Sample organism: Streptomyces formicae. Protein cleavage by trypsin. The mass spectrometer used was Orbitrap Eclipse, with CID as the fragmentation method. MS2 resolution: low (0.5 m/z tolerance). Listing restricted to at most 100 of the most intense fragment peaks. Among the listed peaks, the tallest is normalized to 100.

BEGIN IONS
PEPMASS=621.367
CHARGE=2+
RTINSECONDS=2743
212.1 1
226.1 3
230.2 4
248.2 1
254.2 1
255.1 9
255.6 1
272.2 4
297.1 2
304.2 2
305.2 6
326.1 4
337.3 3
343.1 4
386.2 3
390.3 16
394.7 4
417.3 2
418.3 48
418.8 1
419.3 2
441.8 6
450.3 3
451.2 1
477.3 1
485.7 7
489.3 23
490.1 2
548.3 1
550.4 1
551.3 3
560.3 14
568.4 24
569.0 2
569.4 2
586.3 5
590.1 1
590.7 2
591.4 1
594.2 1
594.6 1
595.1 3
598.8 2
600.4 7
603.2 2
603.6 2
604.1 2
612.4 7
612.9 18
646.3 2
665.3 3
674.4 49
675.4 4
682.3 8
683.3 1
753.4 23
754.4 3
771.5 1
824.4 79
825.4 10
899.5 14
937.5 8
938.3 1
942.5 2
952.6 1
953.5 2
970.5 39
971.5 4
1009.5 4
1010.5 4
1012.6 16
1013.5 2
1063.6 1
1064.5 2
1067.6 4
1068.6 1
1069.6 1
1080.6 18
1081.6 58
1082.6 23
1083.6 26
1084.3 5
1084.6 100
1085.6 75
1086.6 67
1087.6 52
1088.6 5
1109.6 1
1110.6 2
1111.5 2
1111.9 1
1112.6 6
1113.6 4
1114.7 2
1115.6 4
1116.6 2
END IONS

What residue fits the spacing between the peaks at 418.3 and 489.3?
The peaks are 71.0 apart, matching alanine (A) with residue mass 71.0.

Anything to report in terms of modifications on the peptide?
Yes - a TMTpro tag on the N-terminus.

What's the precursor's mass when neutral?
The neutral mass is 1240.719 Da, from (m/z − 1.00728) × 2.

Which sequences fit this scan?
[TMTpro]-LAANPQAPR, very strong, 99%

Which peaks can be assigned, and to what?
824.4: y8, 674.4: b4, 418.3: b1, 970.5: b7, 568.4: y5, 489.3: b2, 753.4: y7, 390.3: a1, 560.3: b3, 899.5: b6, 825.4: y8+i, 255.1: y2-17, 682.3: y6, 612.4: precursor-18^2, 272.2: y2, 675.4: b4+i, 343.1: y3, 971.5: b7+i, 326.1: y3-17, 1067.6: b8, 665.3: y6-17, 551.3: y5-17, 953.5: b7-17, 490.1: b2+i, 683.3: y6+i, 1068.6: b8+i

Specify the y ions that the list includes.
y2, y3, y5, y6, y7 and y8.

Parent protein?
Putative aspartate aminotransferase (KY5_1776, A0A291Q5T1), residues 189 to 197.

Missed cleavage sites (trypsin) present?
No, none.

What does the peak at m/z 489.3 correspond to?
It is b2 at m/z 489.3: the first 2 residues (LA), charge 1+.